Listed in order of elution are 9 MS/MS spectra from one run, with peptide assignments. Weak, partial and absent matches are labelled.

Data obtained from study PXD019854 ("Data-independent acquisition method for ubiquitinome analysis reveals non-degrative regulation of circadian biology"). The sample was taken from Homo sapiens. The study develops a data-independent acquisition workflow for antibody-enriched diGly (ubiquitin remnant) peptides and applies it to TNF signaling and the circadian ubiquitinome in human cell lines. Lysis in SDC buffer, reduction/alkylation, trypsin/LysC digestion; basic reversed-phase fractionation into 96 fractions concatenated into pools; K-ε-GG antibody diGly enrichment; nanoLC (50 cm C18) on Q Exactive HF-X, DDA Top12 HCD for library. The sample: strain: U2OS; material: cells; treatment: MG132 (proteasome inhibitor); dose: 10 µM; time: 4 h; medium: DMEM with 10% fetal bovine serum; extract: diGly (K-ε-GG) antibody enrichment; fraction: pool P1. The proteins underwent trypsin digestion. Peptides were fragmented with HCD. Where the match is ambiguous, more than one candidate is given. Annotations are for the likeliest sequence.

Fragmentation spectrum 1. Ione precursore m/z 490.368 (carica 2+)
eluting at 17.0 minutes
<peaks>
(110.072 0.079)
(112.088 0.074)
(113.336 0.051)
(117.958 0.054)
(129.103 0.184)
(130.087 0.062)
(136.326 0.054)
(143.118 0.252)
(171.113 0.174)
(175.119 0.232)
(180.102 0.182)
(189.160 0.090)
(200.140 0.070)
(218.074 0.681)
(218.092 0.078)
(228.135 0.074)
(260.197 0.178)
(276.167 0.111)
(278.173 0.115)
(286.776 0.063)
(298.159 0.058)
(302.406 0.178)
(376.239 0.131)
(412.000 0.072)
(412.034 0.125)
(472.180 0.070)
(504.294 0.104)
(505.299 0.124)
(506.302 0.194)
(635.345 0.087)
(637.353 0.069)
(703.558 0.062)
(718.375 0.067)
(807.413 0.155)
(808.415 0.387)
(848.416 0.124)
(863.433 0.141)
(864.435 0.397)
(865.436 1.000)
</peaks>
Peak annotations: nothing assigned
Interpretation: unassigned

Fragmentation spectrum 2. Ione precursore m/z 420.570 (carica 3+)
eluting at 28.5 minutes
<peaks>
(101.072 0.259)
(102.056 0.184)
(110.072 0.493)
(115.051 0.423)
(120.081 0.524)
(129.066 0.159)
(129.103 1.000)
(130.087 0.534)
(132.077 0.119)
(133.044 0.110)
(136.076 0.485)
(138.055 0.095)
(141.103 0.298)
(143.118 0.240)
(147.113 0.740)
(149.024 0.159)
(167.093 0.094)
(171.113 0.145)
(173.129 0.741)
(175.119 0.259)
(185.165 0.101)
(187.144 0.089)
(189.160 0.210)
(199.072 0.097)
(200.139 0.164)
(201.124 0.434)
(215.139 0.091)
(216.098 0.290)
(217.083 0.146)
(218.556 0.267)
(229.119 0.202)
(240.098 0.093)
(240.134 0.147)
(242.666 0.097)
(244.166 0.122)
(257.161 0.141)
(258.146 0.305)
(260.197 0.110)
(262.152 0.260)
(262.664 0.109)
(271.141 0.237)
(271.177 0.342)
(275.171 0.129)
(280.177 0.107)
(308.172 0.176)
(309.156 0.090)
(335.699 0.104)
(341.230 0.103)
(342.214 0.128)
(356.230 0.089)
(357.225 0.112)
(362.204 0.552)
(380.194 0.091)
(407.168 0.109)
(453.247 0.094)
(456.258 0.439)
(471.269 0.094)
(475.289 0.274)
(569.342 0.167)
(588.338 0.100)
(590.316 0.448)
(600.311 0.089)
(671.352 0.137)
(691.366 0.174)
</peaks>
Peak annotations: y1 +K at 147.113; y2 +Q at 275.171; y3 +S at 362.204; y4 +I at 475.289; y5 +D at 590.316; y6 +T at 691.366; b2 +VK(gg) at 342.214; b3 +N at 456.258; b4 +I at 569.342; b5++ +T at 335.699; y1-H2O at 129.103; y1-NH3 at 130.087; y2-H2O at 257.161; y2-NH3 at 258.146; Imm-Q at 101.072
Interpretation: VK(gg)NITDISQK (99%)
Modifications: a diglycine remnant of ubiquitin on K2; Intensity explained: 36%; Taxon: Homo sapiens; Order taken from the database: V1-K2

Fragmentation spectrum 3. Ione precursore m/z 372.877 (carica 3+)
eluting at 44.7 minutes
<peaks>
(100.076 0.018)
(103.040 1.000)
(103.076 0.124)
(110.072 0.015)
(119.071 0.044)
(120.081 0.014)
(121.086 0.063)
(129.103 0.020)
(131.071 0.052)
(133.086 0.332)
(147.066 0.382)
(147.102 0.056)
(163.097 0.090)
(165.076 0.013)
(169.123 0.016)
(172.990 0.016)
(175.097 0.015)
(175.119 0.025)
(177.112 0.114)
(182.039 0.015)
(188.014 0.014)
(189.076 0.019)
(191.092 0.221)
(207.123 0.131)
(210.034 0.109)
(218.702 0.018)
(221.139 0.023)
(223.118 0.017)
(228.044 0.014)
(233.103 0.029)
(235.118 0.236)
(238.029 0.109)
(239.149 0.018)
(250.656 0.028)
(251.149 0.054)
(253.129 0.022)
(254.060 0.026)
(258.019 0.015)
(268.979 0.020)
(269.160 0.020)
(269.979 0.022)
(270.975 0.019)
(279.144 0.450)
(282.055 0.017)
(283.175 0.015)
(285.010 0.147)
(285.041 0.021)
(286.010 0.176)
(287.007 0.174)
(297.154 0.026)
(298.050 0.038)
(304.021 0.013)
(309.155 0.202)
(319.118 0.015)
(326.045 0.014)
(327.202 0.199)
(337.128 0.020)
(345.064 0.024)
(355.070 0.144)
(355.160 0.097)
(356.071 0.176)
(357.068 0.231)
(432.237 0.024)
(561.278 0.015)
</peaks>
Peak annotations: nothing assigned
Interpretation: no peptide assigned

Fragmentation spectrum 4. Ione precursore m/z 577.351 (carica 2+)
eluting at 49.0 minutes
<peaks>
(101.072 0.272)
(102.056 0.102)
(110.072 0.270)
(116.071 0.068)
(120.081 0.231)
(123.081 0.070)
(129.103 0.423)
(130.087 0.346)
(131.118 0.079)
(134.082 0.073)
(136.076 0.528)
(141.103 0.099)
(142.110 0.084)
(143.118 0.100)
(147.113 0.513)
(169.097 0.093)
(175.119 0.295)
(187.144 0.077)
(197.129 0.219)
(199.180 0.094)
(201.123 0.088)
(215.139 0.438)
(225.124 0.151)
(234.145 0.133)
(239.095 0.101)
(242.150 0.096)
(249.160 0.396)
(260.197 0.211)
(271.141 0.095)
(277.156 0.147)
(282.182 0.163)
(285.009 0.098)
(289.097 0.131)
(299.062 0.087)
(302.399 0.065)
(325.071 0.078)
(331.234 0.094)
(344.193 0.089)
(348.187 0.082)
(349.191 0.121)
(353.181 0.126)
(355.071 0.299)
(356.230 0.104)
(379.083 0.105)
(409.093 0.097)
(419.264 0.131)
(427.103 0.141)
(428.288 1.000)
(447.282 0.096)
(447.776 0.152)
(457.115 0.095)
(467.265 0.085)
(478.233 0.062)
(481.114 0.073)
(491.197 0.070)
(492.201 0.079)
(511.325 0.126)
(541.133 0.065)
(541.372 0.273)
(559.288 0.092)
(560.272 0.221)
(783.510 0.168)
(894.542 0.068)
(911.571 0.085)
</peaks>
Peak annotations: y1 +K at 147.113; y2 +L at 260.197; y3 +A at 331.234; y4 +P at 428.288; y5 +L at 541.372; y6 +K(gg) at 783.510; y7 +Q at 911.571; y1-H2O at 129.103; y1-NH3 at 130.087; y7-NH3 at 894.542; y7-NH3++ at 447.776; b2-H2O at 225.124; b3-H2O at 353.181; a1 at 102.056; a2 at 215.139; int LPA at 282.182; Imm-Q at 101.072
Interpretation: ELQK(gg)LPALK (99%)
Modifications: a diglycine remnant of ubiquitin on K4; Intensity explained: 43%; Taxon: Homo sapiens; Order taken from the database: E1-L2

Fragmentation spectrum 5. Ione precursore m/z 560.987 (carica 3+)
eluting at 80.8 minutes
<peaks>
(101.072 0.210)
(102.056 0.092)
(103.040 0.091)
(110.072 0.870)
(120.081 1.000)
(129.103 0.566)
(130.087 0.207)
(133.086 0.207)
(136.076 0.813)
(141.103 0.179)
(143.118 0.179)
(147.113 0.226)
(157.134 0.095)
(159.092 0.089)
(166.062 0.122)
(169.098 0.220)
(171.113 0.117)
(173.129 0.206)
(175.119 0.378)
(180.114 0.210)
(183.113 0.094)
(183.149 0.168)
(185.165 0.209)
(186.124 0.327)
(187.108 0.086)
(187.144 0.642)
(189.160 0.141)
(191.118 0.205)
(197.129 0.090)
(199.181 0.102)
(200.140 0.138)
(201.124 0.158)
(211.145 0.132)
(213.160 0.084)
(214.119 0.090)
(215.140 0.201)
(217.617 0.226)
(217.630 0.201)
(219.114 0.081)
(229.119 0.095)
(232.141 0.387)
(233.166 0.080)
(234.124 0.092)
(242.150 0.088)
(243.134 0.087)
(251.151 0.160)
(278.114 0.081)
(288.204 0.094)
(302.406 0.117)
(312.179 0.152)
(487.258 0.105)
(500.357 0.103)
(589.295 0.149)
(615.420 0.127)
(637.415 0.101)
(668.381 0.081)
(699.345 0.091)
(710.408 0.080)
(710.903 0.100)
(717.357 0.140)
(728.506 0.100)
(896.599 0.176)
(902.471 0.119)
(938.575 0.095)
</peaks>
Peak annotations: nothing assigned
Interpretation: not identified

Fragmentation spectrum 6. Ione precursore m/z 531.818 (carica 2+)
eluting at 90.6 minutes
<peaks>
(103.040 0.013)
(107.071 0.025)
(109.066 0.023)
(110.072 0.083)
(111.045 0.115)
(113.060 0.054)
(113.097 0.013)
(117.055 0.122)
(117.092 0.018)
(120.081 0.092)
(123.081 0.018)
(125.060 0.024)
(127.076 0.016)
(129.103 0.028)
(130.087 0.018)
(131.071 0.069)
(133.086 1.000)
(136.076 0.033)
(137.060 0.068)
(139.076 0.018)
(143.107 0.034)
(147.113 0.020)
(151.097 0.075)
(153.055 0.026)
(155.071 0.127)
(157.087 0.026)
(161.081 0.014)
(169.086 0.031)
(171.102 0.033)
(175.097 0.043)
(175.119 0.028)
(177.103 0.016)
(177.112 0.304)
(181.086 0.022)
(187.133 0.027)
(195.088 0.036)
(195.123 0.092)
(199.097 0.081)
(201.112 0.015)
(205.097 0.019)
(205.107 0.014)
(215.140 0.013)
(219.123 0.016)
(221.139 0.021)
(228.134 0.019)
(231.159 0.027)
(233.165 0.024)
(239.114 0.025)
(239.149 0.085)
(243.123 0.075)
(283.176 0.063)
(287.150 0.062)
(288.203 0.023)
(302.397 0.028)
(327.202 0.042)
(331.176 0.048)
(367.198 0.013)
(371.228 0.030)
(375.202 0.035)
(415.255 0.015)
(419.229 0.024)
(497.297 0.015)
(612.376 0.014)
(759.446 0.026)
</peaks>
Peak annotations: nothing assigned
Interpretation: no confident match

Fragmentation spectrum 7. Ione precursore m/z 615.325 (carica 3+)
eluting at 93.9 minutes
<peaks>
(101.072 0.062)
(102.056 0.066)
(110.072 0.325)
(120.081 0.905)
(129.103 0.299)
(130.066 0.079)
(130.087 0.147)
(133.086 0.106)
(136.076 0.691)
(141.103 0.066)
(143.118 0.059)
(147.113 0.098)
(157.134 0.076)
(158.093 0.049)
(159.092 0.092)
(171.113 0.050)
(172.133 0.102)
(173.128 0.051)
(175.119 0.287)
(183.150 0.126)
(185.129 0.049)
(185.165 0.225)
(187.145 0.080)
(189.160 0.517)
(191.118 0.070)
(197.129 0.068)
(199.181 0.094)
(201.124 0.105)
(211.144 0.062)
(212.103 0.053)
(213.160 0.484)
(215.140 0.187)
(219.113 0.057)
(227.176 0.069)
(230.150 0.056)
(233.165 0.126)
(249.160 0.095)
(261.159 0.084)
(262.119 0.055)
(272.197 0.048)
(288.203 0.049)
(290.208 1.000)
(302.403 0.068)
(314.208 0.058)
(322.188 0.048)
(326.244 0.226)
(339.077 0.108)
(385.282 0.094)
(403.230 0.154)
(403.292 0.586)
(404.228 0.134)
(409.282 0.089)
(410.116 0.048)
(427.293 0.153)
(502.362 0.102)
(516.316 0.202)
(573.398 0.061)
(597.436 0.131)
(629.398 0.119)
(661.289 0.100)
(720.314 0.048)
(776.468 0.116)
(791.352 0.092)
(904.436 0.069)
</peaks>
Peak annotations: nothing assigned
Interpretation: unknown

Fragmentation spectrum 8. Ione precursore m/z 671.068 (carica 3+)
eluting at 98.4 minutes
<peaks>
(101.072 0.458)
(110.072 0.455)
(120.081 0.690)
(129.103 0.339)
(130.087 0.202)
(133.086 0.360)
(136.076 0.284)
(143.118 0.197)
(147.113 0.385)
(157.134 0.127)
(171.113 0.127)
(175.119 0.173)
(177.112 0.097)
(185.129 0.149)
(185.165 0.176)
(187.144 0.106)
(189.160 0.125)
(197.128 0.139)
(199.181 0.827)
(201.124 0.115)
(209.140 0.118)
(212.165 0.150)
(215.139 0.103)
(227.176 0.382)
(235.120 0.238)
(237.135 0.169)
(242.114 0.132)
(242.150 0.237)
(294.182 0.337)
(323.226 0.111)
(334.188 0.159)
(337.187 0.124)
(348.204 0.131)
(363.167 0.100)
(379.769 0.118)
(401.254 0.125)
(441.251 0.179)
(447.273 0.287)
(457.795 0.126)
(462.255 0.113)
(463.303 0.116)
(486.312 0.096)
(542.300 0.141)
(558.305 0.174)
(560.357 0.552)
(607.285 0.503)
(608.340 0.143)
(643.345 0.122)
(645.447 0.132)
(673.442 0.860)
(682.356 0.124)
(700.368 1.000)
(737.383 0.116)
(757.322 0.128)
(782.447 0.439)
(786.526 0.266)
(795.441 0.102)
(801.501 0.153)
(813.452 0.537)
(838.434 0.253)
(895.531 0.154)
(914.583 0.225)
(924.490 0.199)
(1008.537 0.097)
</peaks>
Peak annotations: nothing assigned
Interpretation: unassigned

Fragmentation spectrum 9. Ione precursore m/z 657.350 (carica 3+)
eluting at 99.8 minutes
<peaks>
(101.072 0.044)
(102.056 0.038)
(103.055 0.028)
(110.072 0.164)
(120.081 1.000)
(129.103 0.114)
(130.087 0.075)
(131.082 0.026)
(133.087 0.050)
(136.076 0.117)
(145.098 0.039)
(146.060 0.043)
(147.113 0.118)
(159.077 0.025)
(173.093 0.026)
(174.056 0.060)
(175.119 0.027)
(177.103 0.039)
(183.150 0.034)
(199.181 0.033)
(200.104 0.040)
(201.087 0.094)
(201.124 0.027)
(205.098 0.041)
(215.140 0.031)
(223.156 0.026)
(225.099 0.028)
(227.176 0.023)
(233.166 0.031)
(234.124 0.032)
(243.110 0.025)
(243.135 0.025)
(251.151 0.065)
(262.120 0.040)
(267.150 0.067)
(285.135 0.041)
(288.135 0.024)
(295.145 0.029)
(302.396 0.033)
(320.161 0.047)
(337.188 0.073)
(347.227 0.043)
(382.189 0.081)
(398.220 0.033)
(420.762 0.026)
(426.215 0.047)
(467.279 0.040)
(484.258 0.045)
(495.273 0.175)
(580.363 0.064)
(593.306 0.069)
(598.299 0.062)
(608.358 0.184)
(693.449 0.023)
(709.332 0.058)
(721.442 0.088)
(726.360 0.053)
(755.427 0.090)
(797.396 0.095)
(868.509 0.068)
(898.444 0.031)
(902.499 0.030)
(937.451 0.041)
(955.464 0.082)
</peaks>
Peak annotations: nothing assigned
Interpretation: unassigned